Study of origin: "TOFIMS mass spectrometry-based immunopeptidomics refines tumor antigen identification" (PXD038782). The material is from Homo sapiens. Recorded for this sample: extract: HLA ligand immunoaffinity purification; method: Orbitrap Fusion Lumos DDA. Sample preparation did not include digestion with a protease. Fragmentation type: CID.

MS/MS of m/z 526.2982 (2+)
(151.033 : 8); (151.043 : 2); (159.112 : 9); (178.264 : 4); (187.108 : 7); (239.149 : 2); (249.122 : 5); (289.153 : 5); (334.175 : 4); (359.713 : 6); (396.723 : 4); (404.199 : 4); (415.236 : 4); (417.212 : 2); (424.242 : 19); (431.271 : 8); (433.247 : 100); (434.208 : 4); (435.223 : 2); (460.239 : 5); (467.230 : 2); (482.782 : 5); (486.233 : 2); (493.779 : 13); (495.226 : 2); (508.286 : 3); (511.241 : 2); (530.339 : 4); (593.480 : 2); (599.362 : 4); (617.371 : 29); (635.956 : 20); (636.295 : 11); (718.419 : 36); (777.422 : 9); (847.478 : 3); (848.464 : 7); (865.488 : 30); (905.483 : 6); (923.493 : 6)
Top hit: SVFTSVRQK
ID confidence: confident, 99%
Close rivals: -
Mods: none | Elemental formula: C46H78N14O14 | Theoretical neutral mass: 1050.5822 Da | Precursor mass error: -0.3 ppm | Bonds covered: 8 of 8 | Species: Homo sapiens | Observed mass: 1050.582 Da | Order not shown by the fragments: none
Fragment assignments: a2 at 159.112; b2 at 187.108; internal FT at 249.122; b3 at 334.175; y6(2+) at 359.713; b4-H2O at 417.212; y7-H2O(2+) at 424.242; y3 at 431.271; y7(2+) at 433.247; b4 at 435.223; y8(2+) at 482.782; y4 at 530.339; y5-H2O at 599.362; y5 at 617.371; y6 at 718.419; b7 at 777.422; y7-H2O at 847.478; y7-NH3 at 848.464; y7 at 865.488; b8 at 905.483